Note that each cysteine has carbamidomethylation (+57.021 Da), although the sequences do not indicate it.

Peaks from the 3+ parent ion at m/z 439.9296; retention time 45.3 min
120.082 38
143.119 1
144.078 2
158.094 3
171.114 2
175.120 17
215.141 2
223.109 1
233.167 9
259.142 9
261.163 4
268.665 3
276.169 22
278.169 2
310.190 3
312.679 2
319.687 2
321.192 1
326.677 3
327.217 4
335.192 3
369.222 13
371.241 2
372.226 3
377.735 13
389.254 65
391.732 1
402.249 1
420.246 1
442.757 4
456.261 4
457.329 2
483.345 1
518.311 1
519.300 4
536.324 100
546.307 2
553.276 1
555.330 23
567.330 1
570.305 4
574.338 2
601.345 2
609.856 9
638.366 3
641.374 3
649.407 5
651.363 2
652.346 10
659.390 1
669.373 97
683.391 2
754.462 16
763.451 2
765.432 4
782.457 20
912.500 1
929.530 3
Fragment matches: {"536.32": "y(4)", "669.37": "b(6)", "389.25": "y(3)", "120.08": "imm(F)", "555.33": "b(5)", "276.17": "y(2)", "782.46": "b(7)", "175.12": "y(1)", "754.46": "a(7)", "652.35": "b(6)-NH3", "233.17": "int(IF-CO)", "609.86": "y(10)²⁺", "259.14": "y(2)-NH3", "649.41": "y(5)", "765.43": "b(7)-NH3", "519.30": "y(4)-NH3", "261.16": "int(IF)", "456.26": "b(8)-H2O²⁺", "327.22": "b(3)", "268.67": "y(4)²⁺", "310.19": "b(3)-NH3", "641.37": "a(6)", "326.68": "b(6)-NH3²⁺", "158.09": "y(1)-NH3", "929.53": "b(8)", "372.23": "y(3)-NH3", "335.19": "b(6)²⁺", "371.24": "y(3)-H2O", "574.34": "y(9)²⁺", "215.14": "int(LT)", "601.35": "y(10)-NH3²⁺", "278.17": "b(5)²⁺", "651.36": "b(6)-H2O", "171.11": "b(2)", "763.45": "y(6)", "143.12": "a(2)", "391.73": "b(7)²⁺", "518.31": "y(4)-H2O", "659.39": "parent²⁺", "912.50": "b(8)-NH3"}
Likeliest peptide: VARLDNIFLTR (prob. 0.99)
Formula: C59H100N18O16
Error: +8.0 ppm
Bond coverage: 9 of 10
From protein: Zinc phosphodiesterase ELAC protein 2 (ELAC2, Q9BQ52)
Residues: 102-112
Taxon: Homo sapiens
Neutral mass: 1316.767 Da

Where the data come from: The sample derives from Homo sapiens. Protein digestion was performed with trypsin. Peptides were fragmented with HCD.